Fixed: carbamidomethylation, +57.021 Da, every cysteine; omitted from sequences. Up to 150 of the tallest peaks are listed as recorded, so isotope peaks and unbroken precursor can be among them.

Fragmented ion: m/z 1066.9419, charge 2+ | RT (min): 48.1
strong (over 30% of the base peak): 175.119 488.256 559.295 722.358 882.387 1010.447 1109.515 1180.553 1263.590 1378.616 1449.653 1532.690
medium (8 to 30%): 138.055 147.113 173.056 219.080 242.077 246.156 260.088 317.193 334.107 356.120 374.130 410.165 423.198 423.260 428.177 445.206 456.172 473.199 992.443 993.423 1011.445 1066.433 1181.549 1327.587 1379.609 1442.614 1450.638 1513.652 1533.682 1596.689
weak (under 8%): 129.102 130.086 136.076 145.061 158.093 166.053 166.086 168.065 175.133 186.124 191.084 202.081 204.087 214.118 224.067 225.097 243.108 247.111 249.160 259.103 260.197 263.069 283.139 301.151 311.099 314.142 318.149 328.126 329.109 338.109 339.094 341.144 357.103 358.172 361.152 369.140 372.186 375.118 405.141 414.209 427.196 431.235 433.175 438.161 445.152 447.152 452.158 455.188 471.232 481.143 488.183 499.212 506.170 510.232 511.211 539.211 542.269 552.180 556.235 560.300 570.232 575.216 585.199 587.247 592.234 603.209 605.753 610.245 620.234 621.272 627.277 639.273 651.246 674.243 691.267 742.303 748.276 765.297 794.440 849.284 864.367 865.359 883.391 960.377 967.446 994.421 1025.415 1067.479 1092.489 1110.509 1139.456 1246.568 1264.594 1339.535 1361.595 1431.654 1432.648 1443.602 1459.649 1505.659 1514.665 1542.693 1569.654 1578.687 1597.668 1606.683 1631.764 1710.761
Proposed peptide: DGSNVM[Oxidation]ADM[Oxidation]AVQCYAGNAAR
Confidence: firm
Calculated monoisotopic mass: 2131.8721 Da; Precursor mass error: -1.3 ppm; Bond coverage: 18 of 19; Protein match: Urocanate hydratase (hutU, Q73JG9); Organism: Treponema denticola; Precursor neutral mass: 2131.869 Da
Fragment matches: y9+ (1010.447) | y14-CH4SO+ (1449.653) | y8+ (882.387) | y10+ (1109.515) | y13-CH4SO+ (1378.616) | y12-CH4SO+ (1263.590) | y11+ (1180.553) | y5+ (488.256) | y6+ (559.295) | y1+ (175.119) | y7+ (722.358) | b4-H2O+ (356.120) | b5+ (473.199) | y9-NH3+ (993.423) | y15-CH4SO+ (1596.689) | y3+ (317.193) | y2+ (246.156) | b4+ (374.130) | y9+ 13C (1011.445) | int(M[Oxidation]AD) (334.107) | b2+ (173.056) | b3-H2O+ (242.077) | y14+ (1513.652) | y13+ (1442.614) | y13-CH4SO+ 13C (1379.609) | y12+ (1327.587) | b5-NH3+ (456.172) | b3+ (260.088) | int(M[Oxidation]A) (219.080) | a5+ (445.206) | y11+ 13C (1181.549) | b5-H2O+ (455.188) | y8+ 13C (883.391) | y10+ 13C (1110.509) | immonium Y (136.076) | b4-NH3+ (357.103) | int(SN) (202.081) | b6-NH3+ (603.209) | y12-CH4SO+ 13C (1264.594) | b6+ (620.234) | int(VM[Oxidation]) (247.111) | y4+ (431.235) | int(GSN) (259.103) | y14+ 13C (1514.665) | int(GSNV) (358.172) | int(NV-CO) (186.124) | b6-CH4SO+ (556.235) | int(M[Oxidation]ADM[Oxidation]) (481.143) | y9-NH3+ 13C (994.421) | y4-NH3+ (414.209) | int(VM[Oxidation]AD) (433.175) | b10-CH4SO+ (960.377) | int(ADM[Oxidation]A) (405.141) | int(M[Oxidation]A-CO) (191.084) | b7-CH4SO+ (627.277) | b7+ (691.267) | int(DM[Oxidation]) (263.069) | y10-NH3+ (1092.489) | int(NV) (214.118) | b8-CH4SO+ (742.303) | a2+ (145.061) | y1-NH3+ (158.093) | b7-NH3+ (674.243) | int(SNV) (301.151) | int(VM[Oxidation]A) (318.149) | y5-NH3+ (471.232) | int(NVM[Oxidation]) (361.152) | int(SNV-H2O) (283.139) | y6-NH3+ (542.269) | y8-NH3+ (865.359) | int(AGN) (243.108) | y6+ 13C (560.300) | int(QCY) (452.158)

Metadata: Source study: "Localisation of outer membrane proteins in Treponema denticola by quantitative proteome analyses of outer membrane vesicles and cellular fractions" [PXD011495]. The sample is from Treponema denticola ATCC 35405. Sample conditions: strain: ATCC 35405. Digestion protease: trypsin. Mass spectrometer used: Q Exactive.